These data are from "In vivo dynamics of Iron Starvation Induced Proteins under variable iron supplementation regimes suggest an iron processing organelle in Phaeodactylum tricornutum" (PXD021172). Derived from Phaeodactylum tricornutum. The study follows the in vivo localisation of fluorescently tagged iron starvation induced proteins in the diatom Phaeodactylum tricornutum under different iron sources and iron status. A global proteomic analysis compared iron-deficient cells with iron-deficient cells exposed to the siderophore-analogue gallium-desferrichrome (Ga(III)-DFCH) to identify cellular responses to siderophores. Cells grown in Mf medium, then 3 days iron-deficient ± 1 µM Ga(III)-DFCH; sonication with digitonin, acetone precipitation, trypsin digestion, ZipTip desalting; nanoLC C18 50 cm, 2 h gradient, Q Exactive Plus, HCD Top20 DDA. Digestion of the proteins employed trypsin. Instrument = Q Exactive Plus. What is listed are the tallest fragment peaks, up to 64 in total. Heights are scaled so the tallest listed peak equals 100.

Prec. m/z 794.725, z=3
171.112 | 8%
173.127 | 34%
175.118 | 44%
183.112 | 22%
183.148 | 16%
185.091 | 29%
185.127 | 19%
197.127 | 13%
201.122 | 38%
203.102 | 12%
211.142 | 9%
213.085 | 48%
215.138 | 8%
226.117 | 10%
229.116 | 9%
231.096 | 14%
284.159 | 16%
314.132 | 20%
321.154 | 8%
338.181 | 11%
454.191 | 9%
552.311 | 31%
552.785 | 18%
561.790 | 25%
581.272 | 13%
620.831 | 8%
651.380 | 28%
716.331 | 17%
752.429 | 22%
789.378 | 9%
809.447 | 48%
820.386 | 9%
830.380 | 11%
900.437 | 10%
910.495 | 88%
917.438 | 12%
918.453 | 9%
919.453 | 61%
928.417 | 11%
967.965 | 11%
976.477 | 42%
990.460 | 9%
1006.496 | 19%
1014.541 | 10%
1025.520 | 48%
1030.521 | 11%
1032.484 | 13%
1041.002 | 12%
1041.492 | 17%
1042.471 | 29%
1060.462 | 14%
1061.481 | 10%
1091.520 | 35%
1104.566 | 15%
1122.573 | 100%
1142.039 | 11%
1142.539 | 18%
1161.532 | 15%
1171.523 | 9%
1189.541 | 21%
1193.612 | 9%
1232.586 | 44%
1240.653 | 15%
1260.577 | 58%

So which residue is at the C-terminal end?
That is arginine (R).

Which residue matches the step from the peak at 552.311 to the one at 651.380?
They sit 99.069 apart, and that matches valine (V) (residue mass 99.068).

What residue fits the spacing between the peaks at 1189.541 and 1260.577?
The gap equals 71.036 and corresponds to alanine (A), which has a residue mass of 71.037.

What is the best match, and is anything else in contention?
VTTENPERDFAPDTGTVTLYR [99%]

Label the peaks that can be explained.
y1 +R at 175.118; y2 +Y at 338.181; y4 +TL at 552.311; y5 +V at 651.380; y6 +T at 752.429; y7 +G at 809.447; y8 +T at 910.495; y9 +D at 1025.520; y10 +P at 1122.573; y10 2+ at 561.790; y11 +A at 1193.612; y16 2+ at 919.453; y17 2+ +N at 976.477; y18 2+ +E at 1041.002; y19 2+ +T at 1091.520; y20 2+ +T at 1142.039; b2 +VT at 201.122; b9 at 1042.471; b10 +F at 1189.541; b11 +A at 1260.577; y2-NH3 at 321.154; y10-H2O at 1104.566; y10-H2O 2+ at 552.785; y17-NH3 2+ at 967.965; y18-NH3 2+ at 1032.484; b2-H2O at 183.112; b3-H2O at 284.159; b10-H2O at 1171.523; a2 at 173.127; a11 at 1232.586; int(PD-CO) at 185.091; int(TL-H2O) at 197.127; int(TT) at 203.102; int(PD) at 213.085; int(TL) at 215.138; int(TE) at 231.096; int(PDT) at 314.132; int(PERDFA) at 716.331; y20 2+ M+1 at 1142.539
Probable co-eluting peptide: EAFPILQQQQETR, charge 2, m/z 794.41; its peaks: y6 at 789.378; y7 at 917.438; y8 at 1030.521; y10 at 1240.653